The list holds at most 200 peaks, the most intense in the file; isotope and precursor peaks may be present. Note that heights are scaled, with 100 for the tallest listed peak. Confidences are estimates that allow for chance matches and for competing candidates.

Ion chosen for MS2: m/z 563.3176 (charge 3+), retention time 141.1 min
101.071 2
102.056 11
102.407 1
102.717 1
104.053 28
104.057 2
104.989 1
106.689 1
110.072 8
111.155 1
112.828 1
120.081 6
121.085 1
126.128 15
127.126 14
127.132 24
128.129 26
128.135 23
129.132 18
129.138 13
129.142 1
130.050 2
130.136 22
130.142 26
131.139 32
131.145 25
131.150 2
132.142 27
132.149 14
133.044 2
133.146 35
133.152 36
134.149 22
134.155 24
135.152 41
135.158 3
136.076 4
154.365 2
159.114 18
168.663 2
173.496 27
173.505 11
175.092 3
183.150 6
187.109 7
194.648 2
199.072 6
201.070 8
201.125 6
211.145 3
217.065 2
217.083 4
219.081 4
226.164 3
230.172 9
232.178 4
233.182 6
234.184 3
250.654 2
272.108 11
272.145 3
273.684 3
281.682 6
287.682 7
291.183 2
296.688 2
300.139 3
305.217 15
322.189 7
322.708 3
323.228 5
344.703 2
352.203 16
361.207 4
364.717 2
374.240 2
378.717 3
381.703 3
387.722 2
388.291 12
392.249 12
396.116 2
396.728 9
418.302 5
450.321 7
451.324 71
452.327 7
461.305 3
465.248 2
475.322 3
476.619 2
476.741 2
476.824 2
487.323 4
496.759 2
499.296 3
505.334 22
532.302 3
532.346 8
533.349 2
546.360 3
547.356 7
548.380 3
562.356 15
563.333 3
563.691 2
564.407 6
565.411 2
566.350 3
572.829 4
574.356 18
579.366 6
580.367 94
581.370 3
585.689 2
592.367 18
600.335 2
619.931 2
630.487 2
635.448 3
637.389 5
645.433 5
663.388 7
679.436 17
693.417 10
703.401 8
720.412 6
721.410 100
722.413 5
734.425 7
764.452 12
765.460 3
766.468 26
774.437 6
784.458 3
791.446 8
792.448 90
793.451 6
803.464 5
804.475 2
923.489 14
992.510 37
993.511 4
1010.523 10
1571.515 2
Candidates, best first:
1) (+304.21)-GLLGM(+15.99)C(+57.02)VGEK(+304.21) - 90%
Modified residues: a TMTpro tag on the N-terminus, oxidation on M5, carbamidomethylation on C6 and a TMTpro tag on K10
Theoretical neutral mass: 1686.9294 Da
Error: +0.9 ppm
Matched intensity: 46%
Backbone bonds with an ion: 5 of 9
Source protein: Peptidyl-prolyl cis-trans isomerase FKBP9 (Fkbp9, Q9Z247)
Precursor neutral mass: 1686.931 Da
Annotation:
- y_2, 580.367
- y_1, 451.324
- reporter ion, 135.152
- reporter ion, 133.152
- reporter ion, 133.146
- reporter ion, 131.139
- immonium M, 104.053
- reporter ion, 132.142
- reporter ion, 128.129
- reporter ion, 130.142
- reporter ion, 131.145
- reporter ion, 134.155
- reporter ion, 127.132
- reporter ion, 128.135
- reporter ion, 134.149
- reporter ion, 130.136
- reporter ion, 129.132
- whole tag, 305.217
- y_2-H2O, 562.356
- reporter ion, 126.128
- reporter ion, 132.149
- reporter ion, 127.126
- reporter ion, 129.138
- immonium E, 102.056
- y_1 13C, 452.327
- y_2-H2O++, 281.682
- y_3, 637.389
- b_4, 645.433
- y_2 13C, 581.370
- b_2, 475.322
- reporter ion, 135.158
- y_1++, 226.164
- reporter ion, 131.150
- immonium C(cam), 133.044
- reporter ion, 129.142
Probable co-eluting peptide: (+304.21)-SLSEAMSVEK(+304.21) [z=3] - b_2 505.334, b_3 592.367, y_3 679.436, b_4 721.410, y_4 766.468, b_5 792.448, b_6 923.489, b_7 1010.523

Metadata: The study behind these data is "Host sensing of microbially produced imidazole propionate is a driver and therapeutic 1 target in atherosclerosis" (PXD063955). Sample species: Mus musculus. Proteins were proteolysed with trypsin. The measurements used Orbitrap Fusion as the mass spectrometer and HCD for fragmentation.